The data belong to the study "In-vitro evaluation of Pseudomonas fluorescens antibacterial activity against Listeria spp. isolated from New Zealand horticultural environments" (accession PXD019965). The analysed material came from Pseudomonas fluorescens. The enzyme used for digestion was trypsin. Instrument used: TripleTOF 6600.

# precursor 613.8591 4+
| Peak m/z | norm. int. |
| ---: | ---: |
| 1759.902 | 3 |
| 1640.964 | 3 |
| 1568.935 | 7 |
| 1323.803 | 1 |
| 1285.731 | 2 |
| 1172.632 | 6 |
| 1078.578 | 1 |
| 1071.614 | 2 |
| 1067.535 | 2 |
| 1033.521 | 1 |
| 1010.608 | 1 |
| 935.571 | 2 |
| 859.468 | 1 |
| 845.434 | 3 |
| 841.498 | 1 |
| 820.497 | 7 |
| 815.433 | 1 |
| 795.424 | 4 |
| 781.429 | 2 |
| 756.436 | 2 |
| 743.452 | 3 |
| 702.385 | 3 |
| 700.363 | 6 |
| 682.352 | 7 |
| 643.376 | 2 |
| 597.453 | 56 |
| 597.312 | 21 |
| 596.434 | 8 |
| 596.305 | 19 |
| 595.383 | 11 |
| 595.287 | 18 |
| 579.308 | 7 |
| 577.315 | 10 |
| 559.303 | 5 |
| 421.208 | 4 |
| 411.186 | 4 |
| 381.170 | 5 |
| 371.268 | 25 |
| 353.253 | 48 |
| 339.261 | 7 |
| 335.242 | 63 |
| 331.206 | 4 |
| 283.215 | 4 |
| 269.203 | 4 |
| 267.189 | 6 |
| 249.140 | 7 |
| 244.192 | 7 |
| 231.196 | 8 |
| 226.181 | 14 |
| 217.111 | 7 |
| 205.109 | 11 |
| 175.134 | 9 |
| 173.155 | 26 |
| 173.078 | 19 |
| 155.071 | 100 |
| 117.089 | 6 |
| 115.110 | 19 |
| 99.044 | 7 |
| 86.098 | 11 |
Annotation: 841.498 [y8], 1071.614 [y10], 1172.632 [y11], 1285.731 [y12], 643.376 [y12^2], 1568.935 [y15], 820.497 [y16^2], 700.363 [b8], 596.305 [b7-NH3], 682.352 [b8-H2O], 795.424 [b9-H2O], 86.098 [imm. L/I]
Interpretation: SALQAAASIAGLLLTTEVAIADKPK
Confidence in the match: 90%
Mods: none; Calculated monoisotopic mass: 2451.3948 Da; Intensity explained: 11%; Backbone bonds with an ion: 7 of 24; From protein: Chaperonin GroEL (groL, A0A109KQP1); Measured neutral mass: 2451.407 Da; Order not fixed by the main ion series: S1-S8, G11-L13, T16-E17, V18-K25